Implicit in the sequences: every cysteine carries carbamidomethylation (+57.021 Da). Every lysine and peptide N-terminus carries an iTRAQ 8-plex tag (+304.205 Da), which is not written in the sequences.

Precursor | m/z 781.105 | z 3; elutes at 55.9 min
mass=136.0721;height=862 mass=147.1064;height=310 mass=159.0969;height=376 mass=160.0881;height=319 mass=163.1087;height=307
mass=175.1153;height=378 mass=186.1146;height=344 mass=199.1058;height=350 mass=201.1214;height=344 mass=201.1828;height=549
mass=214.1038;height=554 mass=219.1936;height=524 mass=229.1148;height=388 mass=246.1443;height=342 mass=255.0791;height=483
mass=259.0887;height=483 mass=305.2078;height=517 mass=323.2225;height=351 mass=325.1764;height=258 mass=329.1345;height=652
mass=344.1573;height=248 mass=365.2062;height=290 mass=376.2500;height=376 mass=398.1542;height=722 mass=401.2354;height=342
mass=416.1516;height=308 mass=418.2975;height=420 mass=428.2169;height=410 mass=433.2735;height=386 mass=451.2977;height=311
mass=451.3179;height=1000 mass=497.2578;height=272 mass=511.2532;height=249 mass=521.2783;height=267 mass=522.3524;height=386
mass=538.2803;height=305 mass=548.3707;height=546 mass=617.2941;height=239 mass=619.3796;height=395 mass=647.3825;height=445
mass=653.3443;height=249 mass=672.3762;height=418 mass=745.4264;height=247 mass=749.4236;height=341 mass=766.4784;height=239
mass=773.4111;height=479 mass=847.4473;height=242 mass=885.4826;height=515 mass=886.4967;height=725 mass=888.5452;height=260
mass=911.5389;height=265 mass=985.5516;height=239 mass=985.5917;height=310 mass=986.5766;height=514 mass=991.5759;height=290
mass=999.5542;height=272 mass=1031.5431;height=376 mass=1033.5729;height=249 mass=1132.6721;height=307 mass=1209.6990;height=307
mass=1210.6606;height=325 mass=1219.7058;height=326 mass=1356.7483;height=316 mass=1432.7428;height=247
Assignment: AFSYLVFPNLNVSALPER, probability 90%
Chemical formula: C103[13C]7H169N26[15N]O29
Theoretical neutral mass: 2340.2785 Da
Backbone bonds with an ion: 6 of 17
Protein match: Exosome complex exonuclease RRP46 homolog (Ahy_B03g065180, A0A445A0Y2)
Position in protein: 165-182
Stretches of unproven order: F2-Y4, F7-L10, N11-V12, S13-R18
Explained peaks:
* 376.2500 = b1
* 672.3762 = y6
* 773.4111 = b4
* 885.4826 = y8
* 886.4967 = b5
* 985.5516 = b6
* 1356.7483 = y12

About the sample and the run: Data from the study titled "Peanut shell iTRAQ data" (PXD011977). Taxonomy: Arachis hypogaea. Recorded for this sample: run type: fraction series; material: shell; extract: high-pH reversed-phase peptide fraction; itraq channels: mixed treatment conditions. Cleaved with trypsin. Run on TripleTOF 5600.